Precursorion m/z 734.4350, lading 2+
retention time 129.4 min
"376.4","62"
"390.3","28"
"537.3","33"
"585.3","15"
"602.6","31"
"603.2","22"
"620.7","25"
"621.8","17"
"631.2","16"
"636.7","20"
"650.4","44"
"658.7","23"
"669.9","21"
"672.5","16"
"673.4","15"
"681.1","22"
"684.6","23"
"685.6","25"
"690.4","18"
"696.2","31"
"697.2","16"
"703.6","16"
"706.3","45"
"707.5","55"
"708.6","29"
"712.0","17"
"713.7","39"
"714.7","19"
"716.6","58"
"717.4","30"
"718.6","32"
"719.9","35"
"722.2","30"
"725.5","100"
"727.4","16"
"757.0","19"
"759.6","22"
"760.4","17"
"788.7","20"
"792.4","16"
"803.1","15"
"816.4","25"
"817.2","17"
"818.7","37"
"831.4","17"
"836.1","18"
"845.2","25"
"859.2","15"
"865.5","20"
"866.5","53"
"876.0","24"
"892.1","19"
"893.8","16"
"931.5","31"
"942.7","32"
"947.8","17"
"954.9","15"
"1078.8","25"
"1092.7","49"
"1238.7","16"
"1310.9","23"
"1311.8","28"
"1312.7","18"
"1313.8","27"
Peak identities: 376.4 (y1) | 390.3 (b1) | 537.3 (b2) | 602.6 (y3) | 650.4 (b3) | 725.5 (parent-H2O^2) | 818.7 (y5) | 866.5 (b5) | 931.5 (y6) | 1078.8 (y7) | 1092.7 (b7)
Peptide: [TMT6plex]-C[Carbamidomethyl]FLSELIK[TMT6plex] [0.90]
Modified residues: a TMT 6/10/11-plex tag on the N-terminus, carbamidomethylation on C1 and a TMT 6/10/11-plex tag on K8; Monoisotopic mass: 1466.8573 Da; Error: -1.2 ppm; Matched intensity: 29%; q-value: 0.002; Residues whose order the peaks leave open: S4-E5

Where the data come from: Sample from Homo sapiens. For digestion, trypsin was used. Peptides were fragmented with CID and the spectra were recorded on Orbitrap Fusion Lumos. Fragment tolerance: 0.5 m/z.